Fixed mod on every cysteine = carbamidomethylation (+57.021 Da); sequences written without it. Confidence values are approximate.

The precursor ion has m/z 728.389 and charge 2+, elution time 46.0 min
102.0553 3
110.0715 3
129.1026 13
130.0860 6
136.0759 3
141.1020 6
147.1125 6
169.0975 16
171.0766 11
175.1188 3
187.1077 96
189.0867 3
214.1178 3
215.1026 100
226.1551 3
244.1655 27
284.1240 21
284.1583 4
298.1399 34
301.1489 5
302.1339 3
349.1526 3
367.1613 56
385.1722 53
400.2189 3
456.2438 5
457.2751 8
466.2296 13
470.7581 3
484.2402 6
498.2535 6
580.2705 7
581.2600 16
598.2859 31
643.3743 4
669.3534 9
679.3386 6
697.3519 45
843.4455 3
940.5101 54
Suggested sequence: DVSTIPAESVNVPK - very strong, 99%
Formula: C63H106N16O23
Calculated monoisotopic mass: 1454.7617 Da
Cleavages seen: 8 of 13
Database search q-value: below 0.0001
Source protein: Flagellar motor switch protein FliN (fliN, A0A0B7H0B5)
Location: 157-170
Order not fixed by the main ion series: D1-V2, T4-I5, A7-E8, S9-V10, N11-V12
Peak identities:
m/z 147.1125: y1
m/z 244.1655: y2
m/z 457.2751: y4
m/z 643.3743: y6
m/z 843.4455: y8
m/z 940.5101: y9
m/z 470.7581: y9 2+
m/z 215.1026: b2
m/z 302.1339: b3
m/z 129.1026: y1-H2O
m/z 130.0860: y1-NH3
m/z 226.1551: y2-H2O
m/z 284.1240: b3-H2O
m/z 385.1722: b4-H2O
m/z 498.2535: b5-H2O
m/z 187.1077: a2
m/z 141.1020: internal PA-CO
m/z 169.0975: internal PA
m/z 171.0766: internal ST-H2O
m/z 189.0867: internal ST
m/z 214.1178: internal VN
m/z 298.1399: internal PAE
m/z 301.1489: internal SVN
m/z 400.2189: internal SVNV
m/z 484.2402: internal PAESV
m/z 598.2859: internal PAESVN
m/z 102.0553: imm. E

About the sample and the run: Recorded for this sample: material: cell pellet. Digested with trypsin. The mass spectrometer used for acquisition was Q Exactive.